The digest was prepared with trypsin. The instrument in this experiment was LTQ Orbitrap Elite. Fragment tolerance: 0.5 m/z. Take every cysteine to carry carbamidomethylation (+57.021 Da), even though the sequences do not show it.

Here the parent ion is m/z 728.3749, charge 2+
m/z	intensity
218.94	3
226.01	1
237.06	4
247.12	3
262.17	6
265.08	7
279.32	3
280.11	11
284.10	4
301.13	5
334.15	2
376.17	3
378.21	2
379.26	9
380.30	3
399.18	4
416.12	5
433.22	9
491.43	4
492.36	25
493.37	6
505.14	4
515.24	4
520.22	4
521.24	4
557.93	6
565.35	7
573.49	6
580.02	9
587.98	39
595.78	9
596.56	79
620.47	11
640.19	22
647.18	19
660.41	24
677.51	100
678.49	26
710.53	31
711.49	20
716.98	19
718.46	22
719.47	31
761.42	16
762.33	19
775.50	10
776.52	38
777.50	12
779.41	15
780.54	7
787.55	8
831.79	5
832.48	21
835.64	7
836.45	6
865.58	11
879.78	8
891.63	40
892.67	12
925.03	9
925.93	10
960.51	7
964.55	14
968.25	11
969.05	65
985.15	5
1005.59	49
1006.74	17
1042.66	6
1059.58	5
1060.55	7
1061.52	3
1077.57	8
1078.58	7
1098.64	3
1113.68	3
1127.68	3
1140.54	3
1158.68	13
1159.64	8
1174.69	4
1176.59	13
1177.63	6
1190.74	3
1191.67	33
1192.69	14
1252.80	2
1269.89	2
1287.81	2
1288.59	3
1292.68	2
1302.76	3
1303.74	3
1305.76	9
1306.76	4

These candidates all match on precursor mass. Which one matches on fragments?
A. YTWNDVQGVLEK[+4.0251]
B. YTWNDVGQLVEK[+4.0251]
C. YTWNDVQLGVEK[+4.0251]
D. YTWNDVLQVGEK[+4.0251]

Best fit: B
Count of matched b and y ions: 16 for A, 20 for B, 16 for C and 15 for D.

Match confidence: very high
Marked peaks:
- 677.51: y6
- 596.56: y10++
- 1005.59: y9
- 891.63: y8
- 776.52: y7
- 1191.67: y10
- 719.47: precursor-H2O++
- 678.49: y6 M+1
- 492.36: y4
- 660.41: y6-NH3
- 647.18: y11++
- 762.33: b6-NH3
- 1006.74: y9 M+1
- 761.42: b6-H2O
- 779.41: b6
- 1192.69: y10 M+1
- 964.55: b8
- 1176.59: b10
- 1158.68: b10-H2O
- 892.67: y8 M+1
- 777.50: y7 M+1
- 620.47: y5
- 280.11: y2
- 379.26: y3
- 433.22: b3-H2O
- 1305.76: b11
- 1077.57: b9
- 265.08: b2
- 565.35: b4
- 780.54: b6 M+1
- 1060.55: b9-NH3
- 1078.58: b9 M+1
- 262.17: y2-H2O
- 493.37: y4 M+1
- 1177.63: b10 M+1
- 836.45: b7
- 1059.58: b9-H2O
- 1306.76: b11 M+1
- 1174.69: y10-NH3
- 247.12: b2-H2O
- 1061.52: b9-NH3 M+1
- 1288.59: b11-NH3
- 380.30: y3 M+1